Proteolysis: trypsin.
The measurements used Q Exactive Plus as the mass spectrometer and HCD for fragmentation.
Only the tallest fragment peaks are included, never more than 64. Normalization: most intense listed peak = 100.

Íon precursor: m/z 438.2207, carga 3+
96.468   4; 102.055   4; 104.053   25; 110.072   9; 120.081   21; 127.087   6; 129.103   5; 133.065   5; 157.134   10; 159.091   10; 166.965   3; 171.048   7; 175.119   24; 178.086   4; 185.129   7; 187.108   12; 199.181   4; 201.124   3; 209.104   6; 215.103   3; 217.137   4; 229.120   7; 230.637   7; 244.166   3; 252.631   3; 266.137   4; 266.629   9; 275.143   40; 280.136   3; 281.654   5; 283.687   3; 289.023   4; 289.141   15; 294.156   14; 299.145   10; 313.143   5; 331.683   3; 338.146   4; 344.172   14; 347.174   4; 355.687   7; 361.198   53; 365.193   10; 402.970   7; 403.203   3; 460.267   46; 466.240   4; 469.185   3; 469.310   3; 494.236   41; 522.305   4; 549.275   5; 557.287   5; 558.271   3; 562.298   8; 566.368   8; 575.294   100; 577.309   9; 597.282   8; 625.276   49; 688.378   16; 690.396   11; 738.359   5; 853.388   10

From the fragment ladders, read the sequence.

The precursor sits at m/z 438.2207 with charge 3+, so the neutral mass is 1311.640 Da.

y series from the C-terminal end, starting value H2O + H+ (19.018):
y1 175.119: +156.101 = R
y2 361.198: +186.079 = W
y3 460.267: +99.069 = V
y4 575.294: +115.027 = D
y5 688.378: +113.084 = L/I
MH+ - last y ion: 624.27 = unidentified residues

b ions in order from the N-terminus, measured from a proton (1.007):
b? 294.156: +293.149 = possibly H + R
b? 365.193: +71.037 = A
b? 494.236: +129.043 = E
b? 625.276: +131.040 = M
b? 738.359: +113.083 = L/I
b? 853.388: +115.029 = D
From the final b ion to the whole peptide (MH+ minus water): 441.25 = unidentified residues

These singly charged ions give only part of the sequence: {293.149}AEMLDVWR. L stands for leucine or isoleucine, which have the same mass.

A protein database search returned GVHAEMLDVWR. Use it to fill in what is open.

293.149 = GVH (calculated 293.149)
Total: 1311.639 Da calculated, 1311.640 Da from the precursor.

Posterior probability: 0.99
Ion assignments: 102.06 imm(E) | 104.05 imm(M) | 110.07 imm(H) | 129.10 a2 | 159.09 imm(W) | 175.12 y1 | 187.11 internal DV-CO | 201.12 internal LD-CO | 209.10 internal HA | 215.10 internal DV | 229.12 internal LD | 230.64 y3++ | 294.16 b3 | 313.14 b6++ | 338.15 internal HAE | 344.17 y2-NH3 | 361.20 y2 | 365.19 b4 | 460.27 y3 | 466.24 a5 | 469.19 internal HAEM | 494.24 b5 | 557.29 y4-H2O | 558.27 y4-NH3 | 575.29 y4 | 597.28 a6 | 625.28 b6 | 688.38 y5 | 738.36 b7 | 853.39 b8